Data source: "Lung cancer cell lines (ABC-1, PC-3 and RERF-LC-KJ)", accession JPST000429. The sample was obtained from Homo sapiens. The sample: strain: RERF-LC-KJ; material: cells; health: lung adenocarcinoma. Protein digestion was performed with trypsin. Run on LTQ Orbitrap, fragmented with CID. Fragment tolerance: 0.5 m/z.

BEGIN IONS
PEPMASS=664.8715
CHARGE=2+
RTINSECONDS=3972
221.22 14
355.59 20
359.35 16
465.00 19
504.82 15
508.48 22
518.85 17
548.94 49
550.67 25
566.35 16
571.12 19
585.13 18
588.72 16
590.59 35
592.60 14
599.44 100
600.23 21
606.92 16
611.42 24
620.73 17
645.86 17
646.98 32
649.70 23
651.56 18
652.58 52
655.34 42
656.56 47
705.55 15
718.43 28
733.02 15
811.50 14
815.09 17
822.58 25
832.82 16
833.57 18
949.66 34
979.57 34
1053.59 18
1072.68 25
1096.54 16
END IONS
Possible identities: {"TRPAANPIQFTL": 0.99}
PTMs: none
Mass error: +2.7 ppm
Intensity explained: 29%
Protein: Ribonucleoside-diphosphate reductase large subunit (RRM1, P23921)
Position in protein: 741-752
Species: Homo sapiens
Precursor neutral mass: 1327.728 Da
Specificity: one end was not made by the enzyme
Order taken from the database: T1-A5, P7-I8
Labelled peaks: 508.48 [y4]; 548.94 [b10^2+]; 599.44 [b11^2+]; 611.42 [b6]; 718.43 [y6]; 832.82 [y7]; 949.66 [b9]; 1096.54 [b10]